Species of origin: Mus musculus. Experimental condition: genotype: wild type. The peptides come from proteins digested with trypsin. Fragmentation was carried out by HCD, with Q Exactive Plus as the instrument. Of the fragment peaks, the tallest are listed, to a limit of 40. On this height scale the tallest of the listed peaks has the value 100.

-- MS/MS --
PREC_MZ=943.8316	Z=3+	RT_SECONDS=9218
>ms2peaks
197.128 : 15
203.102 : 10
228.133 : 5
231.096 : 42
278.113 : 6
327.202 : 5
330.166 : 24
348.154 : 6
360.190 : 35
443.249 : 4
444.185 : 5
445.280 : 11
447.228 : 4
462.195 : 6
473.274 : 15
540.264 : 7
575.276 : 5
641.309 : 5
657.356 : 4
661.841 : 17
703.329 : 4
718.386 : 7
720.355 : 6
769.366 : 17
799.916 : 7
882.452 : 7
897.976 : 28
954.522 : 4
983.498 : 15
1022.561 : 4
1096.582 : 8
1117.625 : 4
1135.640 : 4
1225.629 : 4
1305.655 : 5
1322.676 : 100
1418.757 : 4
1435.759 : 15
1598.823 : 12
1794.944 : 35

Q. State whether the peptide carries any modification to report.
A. Yes, modified as follows: carbamidomethylation on H21.

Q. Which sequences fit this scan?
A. TEVLNYTTIPVYLPEITIGAH(cam)QGSR
Match confidence: 90%

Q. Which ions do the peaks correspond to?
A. 447.228 [y(4)+] | 641.309 [y(5)+] | 769.366 [y(7)+] | 882.452 [y(8)+] | 983.498 [y(9)+] | 1096.582 [y(10)+] | 1225.629 [y(11)+] | 1322.676 [y(12)+] | 661.841 [y(12)++] | 1435.759 [y(13)+] | 718.386 [y(13)++] | 1598.823 [y(14)+] | 799.916 [y(14)++] | 1794.944 [y(16)+] | 897.976 [y(16)++] | 954.522 [y(17)++] | 231.096 [b(2)+] | 330.166 [b(3)+] | 443.249 [b(4)+] | 720.355 [b(6)+] | 1305.655 [y(12)-NH3+] | 540.264 [b(5)-NH3+] | 703.329 [b(6)-NH3+] | 203.102 [a(2)+] | 197.128 [PV internal] | 228.133 [LN internal] | 278.113 [NY internal] | 327.202 [VLN internal] | 360.190 [PVY internal] | 473.274 [IPVY internal]

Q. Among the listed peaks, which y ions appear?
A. y4, y5, y7, y8, y9, y10, y11, y12, y13, y14, y16 and y17.

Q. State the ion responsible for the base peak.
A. You are looking at y(12)+ at m/z 1322.676, which corresponds to the last 12 residues (PEITIGAHQGSR), charge 1+.

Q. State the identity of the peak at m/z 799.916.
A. Ion: y(14)++. m/z: 799.916. Corresponds to the last 14 residues (YLPEITIGAHQGSR), charge 2+.

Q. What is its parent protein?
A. NADH dehydrogenase [ubiquinone] 1 alpha subcomplex subunit 10, mitochondrial (Ndufa10, Q99LC3), residues 302 to 326.